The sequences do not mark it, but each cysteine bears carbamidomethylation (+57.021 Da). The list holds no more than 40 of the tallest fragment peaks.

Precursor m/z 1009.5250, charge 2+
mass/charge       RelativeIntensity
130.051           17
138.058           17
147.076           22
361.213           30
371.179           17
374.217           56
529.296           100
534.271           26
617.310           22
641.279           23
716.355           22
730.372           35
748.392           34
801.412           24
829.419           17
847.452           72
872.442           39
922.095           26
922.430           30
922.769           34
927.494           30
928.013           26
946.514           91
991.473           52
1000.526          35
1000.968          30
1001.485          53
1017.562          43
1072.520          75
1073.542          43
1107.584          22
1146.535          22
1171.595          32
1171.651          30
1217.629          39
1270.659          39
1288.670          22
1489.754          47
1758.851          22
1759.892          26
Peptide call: GALEYTIVVAEAANSPATLQ (prob. 99%)
Chemical formula: C89H144N22O31; Precursor error: -0.7 ppm; Share of listed intensity explained: 61%; Bonds covered: 10 of 19; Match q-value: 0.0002; Neutral mass: 2017.035 Da; Residues the ladder does not order: G1-I7, N14-S15, P16-A17, T18-L19
Peaks accounted for: 130.05 = y1-NH3; 147.08 = y1; 361.21 = y3; 529.30 = y5; 730.37 = y7; 748.39 = b7; 801.41 = y8; 847.45 = b8; 872.44 = y9; 946.51 = b9; 1000.53 = precursor-H2O 2+; 1001.49 = y10; 1017.56 = b10; 1072.52 = y11; 1171.60 = y12; 1217.63 = b12; 1270.66 = y13; 1288.67 = b13; 1489.75 = b15; 1759.89 = y17-NH3

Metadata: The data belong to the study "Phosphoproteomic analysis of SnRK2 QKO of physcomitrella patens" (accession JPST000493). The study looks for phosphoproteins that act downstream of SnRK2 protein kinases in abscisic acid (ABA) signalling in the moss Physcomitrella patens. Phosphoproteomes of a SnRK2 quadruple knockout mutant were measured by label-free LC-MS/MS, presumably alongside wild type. The sample: organism: Physcomitrella patens. Cleavage enzyme: trypsin. Source instrument: TripleTOF 5600.